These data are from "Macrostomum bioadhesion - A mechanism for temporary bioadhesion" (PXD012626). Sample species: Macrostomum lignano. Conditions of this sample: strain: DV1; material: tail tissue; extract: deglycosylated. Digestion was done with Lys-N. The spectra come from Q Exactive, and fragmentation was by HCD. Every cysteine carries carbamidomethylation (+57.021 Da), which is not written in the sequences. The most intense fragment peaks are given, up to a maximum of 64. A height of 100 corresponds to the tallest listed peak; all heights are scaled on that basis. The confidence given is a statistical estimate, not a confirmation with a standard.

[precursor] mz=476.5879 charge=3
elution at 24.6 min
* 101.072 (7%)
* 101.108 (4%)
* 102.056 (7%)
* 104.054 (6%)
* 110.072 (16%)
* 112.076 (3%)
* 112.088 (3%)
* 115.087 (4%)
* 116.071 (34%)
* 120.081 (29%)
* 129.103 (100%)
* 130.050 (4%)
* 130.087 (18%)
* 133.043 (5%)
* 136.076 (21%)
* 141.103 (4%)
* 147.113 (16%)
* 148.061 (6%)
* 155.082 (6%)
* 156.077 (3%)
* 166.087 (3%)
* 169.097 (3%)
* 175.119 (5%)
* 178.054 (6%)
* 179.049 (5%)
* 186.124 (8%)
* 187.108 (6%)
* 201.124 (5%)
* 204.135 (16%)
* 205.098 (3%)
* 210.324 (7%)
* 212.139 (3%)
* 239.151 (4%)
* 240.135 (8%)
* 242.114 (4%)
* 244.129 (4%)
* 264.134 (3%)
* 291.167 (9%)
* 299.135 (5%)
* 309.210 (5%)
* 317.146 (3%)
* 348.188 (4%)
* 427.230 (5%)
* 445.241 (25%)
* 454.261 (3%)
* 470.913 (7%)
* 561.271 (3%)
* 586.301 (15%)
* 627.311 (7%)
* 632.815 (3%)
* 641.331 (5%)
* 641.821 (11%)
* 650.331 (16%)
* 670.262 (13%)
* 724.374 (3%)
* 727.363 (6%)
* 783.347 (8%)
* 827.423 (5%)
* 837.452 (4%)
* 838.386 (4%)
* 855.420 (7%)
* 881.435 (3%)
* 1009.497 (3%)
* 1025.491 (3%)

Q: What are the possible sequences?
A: {"KQYLRYMPGSGK": "99%"}

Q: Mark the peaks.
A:
101.072 → Q immonium
101.108 → a1
104.054 → M immonium
112.088 → R-NH3 immonium
129.103 → y1-H2O
130.087 → y1-NH3
136.076 → Y immonium
147.113 → y1
166.087 → y4-NH3^2
186.124 → y2-H2O
187.108 → y2-NH3
204.135 → y2
239.151 → b2-H2O
240.135 → b2-NH3
242.114 → internal PGS
291.167 → y3
299.135 → internal PGSG
348.188 → y4
427.230 → y5-H2O
445.241 → y5
470.913 → p-NH3^3
586.301 → y10^2
632.815 → b11-NH3^2
641.331 → b11^2
641.821 → y11-NH3^2
650.331 → y11^2

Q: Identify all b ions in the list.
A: b11.

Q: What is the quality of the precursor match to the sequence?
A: Calculated m/z 476.5870 implies an error of +1.9 ppm.

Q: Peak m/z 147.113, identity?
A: m/z 147.113, ion y1, the last residue (K), charge 1+.

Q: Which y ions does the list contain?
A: y1, y2, y3, y4, y5, y10 and y11.